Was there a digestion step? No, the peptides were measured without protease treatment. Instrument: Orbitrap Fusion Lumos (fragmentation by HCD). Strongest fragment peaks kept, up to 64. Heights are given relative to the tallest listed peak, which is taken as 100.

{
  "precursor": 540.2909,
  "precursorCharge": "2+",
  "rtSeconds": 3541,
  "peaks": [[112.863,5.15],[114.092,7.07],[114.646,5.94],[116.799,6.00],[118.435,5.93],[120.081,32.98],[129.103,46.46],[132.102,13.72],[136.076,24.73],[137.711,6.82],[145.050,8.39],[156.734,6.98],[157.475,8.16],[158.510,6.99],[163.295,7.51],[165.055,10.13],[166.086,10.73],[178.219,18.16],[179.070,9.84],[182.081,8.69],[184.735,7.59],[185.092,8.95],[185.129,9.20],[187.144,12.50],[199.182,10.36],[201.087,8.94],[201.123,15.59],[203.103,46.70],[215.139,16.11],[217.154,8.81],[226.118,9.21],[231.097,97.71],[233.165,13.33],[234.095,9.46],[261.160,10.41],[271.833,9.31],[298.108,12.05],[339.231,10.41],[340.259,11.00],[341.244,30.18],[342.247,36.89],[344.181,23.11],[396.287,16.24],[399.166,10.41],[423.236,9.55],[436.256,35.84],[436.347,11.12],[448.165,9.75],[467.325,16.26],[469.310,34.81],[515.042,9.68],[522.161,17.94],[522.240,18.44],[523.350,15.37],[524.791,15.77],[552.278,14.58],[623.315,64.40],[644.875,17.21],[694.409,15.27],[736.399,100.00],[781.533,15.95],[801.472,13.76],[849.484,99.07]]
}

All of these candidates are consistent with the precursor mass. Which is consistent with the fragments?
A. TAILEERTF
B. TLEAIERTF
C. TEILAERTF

TEILAERTF, option C.

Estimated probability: 0.99
Peak assignments:
166.086 → y1
423.236 → y3
552.278 → y4
623.315 → y5
736.399 → y6
849.484 → y7
231.097 → b2
344.181 → b3
203.103 → a2
185.129 → int LA
201.087 → int AE
120.081 → imm F